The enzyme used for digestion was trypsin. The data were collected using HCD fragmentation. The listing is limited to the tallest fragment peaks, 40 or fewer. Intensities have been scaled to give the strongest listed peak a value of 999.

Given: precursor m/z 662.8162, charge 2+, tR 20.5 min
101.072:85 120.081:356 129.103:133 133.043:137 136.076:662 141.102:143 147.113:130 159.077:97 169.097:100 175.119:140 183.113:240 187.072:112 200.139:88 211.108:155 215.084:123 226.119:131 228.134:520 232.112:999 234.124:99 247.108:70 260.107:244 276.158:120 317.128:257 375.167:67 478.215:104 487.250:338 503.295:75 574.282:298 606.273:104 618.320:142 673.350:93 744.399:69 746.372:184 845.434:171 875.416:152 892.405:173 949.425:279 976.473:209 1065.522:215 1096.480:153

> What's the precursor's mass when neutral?
From (m/z − 1.00728) × 2 we get 1323.618 Da.

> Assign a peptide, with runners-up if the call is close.
- C[Carbamidomethyl]VGYTAVSPQDK 99%

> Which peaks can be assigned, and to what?
a2 232.112, Y immonium 136.076, y4 487.250, y5 574.282, b3 317.128, b2 260.107, y10 1065.522, y8 845.434, a1 133.043, y1-H2O 129.103, int. PQ 226.119, y1 147.113, y6 673.350, Q immonium 101.072, y7 744.399

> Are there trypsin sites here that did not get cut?
No missed cleavages.

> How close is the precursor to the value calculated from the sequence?
m/z (calc) = 662.8137; error = +3.7 ppm.

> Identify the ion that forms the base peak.
What appears at m/z 232.112 is a2, namely the first 2 residues (CV), charge 1+, minus CO.

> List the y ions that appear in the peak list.
y1, y4, y5, y6, y7, y8 and y10.